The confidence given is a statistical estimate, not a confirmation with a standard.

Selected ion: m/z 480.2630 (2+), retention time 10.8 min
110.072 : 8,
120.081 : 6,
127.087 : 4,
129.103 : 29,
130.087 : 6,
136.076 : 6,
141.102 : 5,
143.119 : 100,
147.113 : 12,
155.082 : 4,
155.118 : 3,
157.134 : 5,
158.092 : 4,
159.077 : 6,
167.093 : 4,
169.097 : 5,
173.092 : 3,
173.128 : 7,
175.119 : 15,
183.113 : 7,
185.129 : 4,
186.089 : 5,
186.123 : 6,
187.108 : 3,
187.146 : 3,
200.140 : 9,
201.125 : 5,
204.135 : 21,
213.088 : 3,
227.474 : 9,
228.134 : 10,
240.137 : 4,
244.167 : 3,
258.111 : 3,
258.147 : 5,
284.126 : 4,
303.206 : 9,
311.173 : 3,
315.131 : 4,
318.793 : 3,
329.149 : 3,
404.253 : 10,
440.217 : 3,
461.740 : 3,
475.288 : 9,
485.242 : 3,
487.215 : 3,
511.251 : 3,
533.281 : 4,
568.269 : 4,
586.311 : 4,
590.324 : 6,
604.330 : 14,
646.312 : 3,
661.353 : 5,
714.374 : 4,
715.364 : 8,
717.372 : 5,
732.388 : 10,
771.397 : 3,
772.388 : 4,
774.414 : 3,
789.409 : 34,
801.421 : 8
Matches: {"(+57.02)-LGQEATVGK": 0.85}
Modifications: carbamidomethylation on the N-terminus
Share of listed intensity explained: 70%
Backbone bonds with an ion: 8 of 8
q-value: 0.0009
Protein match: ATP-citrate synthase (ACLY, P53396)
Order taken from the database: none
Fragment annotation: {"a1": 143.119, "y8": 789.409, "y1-H2O": 129.103, "y2": 204.135, "y6": 604.330, "y1": 147.113, "y4": 404.253, "y7": 732.388, "b2": 228.134, "y5": 475.288, "y3": 303.206, "a2": 200.140, "y7-NH3": 715.364, "int TV-H2O": 183.113, "int TV-CO": 173.128, "y1-NH3": 130.087, "y2-H2O": 186.123, "int TVG": 258.147, "int TV": 201.125, "int GQ": 186.089, "int GQ-CO": 158.092, "int GQE": 315.131, "y6-H2O": 586.311, "y8-NH3": 772.388, "int AT-H2O": 155.082, "y7-H2O": 714.374, "int QEA": 329.149, "int QE": 258.111, "y8-H2O": 771.397, "int AT": 173.092, "b4": 485.242, "y2-NH3": 187.108}

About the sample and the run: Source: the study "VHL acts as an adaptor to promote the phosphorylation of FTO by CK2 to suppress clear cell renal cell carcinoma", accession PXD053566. Sample: Homo sapiens. Protease: trypsin. Instrument and fragmentation method: Q Exactive HF, HCD.